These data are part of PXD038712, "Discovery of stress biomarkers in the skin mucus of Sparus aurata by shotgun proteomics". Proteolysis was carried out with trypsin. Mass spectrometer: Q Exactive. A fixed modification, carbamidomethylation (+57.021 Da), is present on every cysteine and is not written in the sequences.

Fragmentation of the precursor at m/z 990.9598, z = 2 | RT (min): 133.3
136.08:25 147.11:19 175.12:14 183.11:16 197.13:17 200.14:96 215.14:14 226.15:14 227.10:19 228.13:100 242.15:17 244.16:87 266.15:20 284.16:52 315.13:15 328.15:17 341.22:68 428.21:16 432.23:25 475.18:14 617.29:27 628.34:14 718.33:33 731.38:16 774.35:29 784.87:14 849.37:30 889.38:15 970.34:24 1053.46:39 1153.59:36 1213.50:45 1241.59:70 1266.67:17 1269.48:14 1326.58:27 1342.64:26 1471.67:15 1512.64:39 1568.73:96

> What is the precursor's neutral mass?
1979.905 Da. Working: subtract the proton mass 1.00728 from the m/z, then multiply by 2.

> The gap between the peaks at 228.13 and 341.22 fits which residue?
With a residue mass of 113.08, leucine or isoleucine (L/I) matches the gap of 113.09.

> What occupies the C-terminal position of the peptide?
Lysine, i.e. K.

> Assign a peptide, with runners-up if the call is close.
* NLLQGELCGFMTGSNDPK	near certain, 99%

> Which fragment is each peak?
147.11 is y1, 200.14 is a2, 226.15 is y2-H2O, 228.13 is b2, 242.15 is int(LQ), 244.16 is y2, 315.13 is int(QGE), 341.22 is b3, 428.21 is int(LQGE), 617.29 is y6, 718.33 is y7, 849.37 is y8, 1053.46 is y10, 1213.50 is y11, 1326.58 is y12, 1512.64 is y14

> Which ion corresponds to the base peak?
You are looking at b2 at m/z 228.13, which corresponds to the first 2 residues (NL), charge 1+.

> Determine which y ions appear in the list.
y1, y2, y6, y7, y8, y10, y11, y12 and y14.

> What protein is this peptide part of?
Protein S100 (A0A671VK28), residues 47 to 64.